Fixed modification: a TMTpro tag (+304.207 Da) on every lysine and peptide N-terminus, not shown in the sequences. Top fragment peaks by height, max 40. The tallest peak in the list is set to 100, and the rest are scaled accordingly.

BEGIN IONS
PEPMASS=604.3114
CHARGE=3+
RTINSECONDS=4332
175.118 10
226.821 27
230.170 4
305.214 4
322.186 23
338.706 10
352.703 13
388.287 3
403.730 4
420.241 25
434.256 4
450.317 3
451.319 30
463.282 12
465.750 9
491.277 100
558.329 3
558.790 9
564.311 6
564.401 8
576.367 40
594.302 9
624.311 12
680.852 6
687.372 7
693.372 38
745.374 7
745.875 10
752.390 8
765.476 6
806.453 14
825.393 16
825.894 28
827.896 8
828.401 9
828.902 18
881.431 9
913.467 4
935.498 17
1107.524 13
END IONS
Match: RNEPEWMLEFR
Probability correct: 99%
Modifications: only the fixed ones
Formula: C75[13C]7H124N20[15N]2O22S
Backbone bonds with an ion: 7 of 10
Precursor neutral mass: 1809.912 Da
Order taken from the database: R1-E3, P4-E5
Marked peaks: y1 (175.118); whole tag (305.214); y2 (322.186); b3++ (352.703); b5++ (465.750); b2-NH3 (558.329); b6++ (558.790); y4 (564.311); b7++ (624.311); b8++ (680.852); b3-NH3 (687.372); b9++ (745.374); b9++ isotope (745.875); y6 (881.431); b5-NH3 (913.467); y8 (1107.524)
Apparently also in the isolation window: SDSVIELSNIK/3 at m/z 605.02, with y1 (451.319); y2 (564.401); b3 (594.302); b4 (693.372); y4 (765.476); b5 (806.453); b6 (935.498)

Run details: Protein digestion was performed with trypsin. Instrument of acquisition: Orbitrap Fusion Lumos.